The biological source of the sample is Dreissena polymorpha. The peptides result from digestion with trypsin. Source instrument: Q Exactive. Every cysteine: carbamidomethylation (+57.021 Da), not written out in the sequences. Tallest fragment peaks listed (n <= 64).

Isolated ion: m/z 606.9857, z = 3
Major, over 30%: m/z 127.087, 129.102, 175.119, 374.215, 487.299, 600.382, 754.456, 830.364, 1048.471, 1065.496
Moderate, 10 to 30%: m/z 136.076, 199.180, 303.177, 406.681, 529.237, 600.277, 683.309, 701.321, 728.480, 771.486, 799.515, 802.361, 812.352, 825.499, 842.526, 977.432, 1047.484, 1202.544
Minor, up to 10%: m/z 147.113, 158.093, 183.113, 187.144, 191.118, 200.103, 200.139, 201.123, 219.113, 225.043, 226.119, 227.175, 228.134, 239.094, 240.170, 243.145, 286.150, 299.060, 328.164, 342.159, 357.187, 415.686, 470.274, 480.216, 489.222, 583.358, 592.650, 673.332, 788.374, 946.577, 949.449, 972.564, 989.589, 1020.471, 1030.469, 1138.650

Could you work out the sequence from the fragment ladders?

The precursor appears at m/z 606.9857 with charge 3+; its neutral mass is 1817.935 Da.

Beginning at water plus a proton (19.018), read the y ions from the C-terminus:
y1 175.119: +156.101 = R
y2 303.177: +128.058 = Q
y3 374.215: +71.038 = A
y4 487.299: +113.084 = L/I
y5 600.382: +113.083 = L/I
y6 771.486: +171.104 = K(+43.01)
y7 842.526: +71.040 = A
y8 989.589: +147.063 = F
Taking the last y ion from MH+ leaves 829.35 = an open gap

From the N-terminus, the b series, with one proton (1.007) as its origin:
b? 529.237: +528.230 = an open gap
b? 600.277: +71.040 = A
b? 701.321: +101.044 = T
b? 830.364: +129.043 = E
b? 977.432: +147.068 = F
b? 1048.471: +71.039 = A

Together the steps give <528.230>ATEFAK[Carbamyl]LLAQR, with each open stretch written as its mass. Read L as L or I.

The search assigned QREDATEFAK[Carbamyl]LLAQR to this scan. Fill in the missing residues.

QRED accounts for the 528.230 gap (calc. 528.229).
The whole peptide comes to 1817.938 Da, against 1817.935 measured.

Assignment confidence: good
Assignments: 175.12 [y_1] | 303.18 [y_2] | 374.22 [y_3] | 487.30 [y_4] | 600.38 [y_5] | 771.49 [y_6] | 842.53 [y_7] | 989.59 [y_8] | 529.24 [b_4] | 600.28 [b_5] | 701.32 [b_6] | 830.36 [b_7] | 415.69 [b_7 2+] | 977.43 [b_8] | 489.22 [b_8 2+] | 1048.47 [b_9] | 158.09 [y_1-NH3] | 286.15 [y_2-NH3] | 357.19 [y_3-NH3] | 470.27 [y_4-NH3] | 583.36 [y_5-NH3] | 754.46 [y_6-NH3] | 825.50 [y_7-NH3] | 972.56 [y_8-NH3] | 683.31 [b_6-H2O] | 342.16 [b_6-H2O 2+] | 812.35 [b_7-H2O] | 406.68 [b_7-H2O 2+] | 480.22 [b_8-H2O 2+] | 1202.54 [b_10-NH3] | 1020.47 [a_9] | 191.12 [FA-CO internal] | 199.18 [LL-CO internal] | 200.10 [AQ internal] | 219.11 [FA internal] | 227.18 [LL internal] | 243.15 [AK[Carbamyl] internal]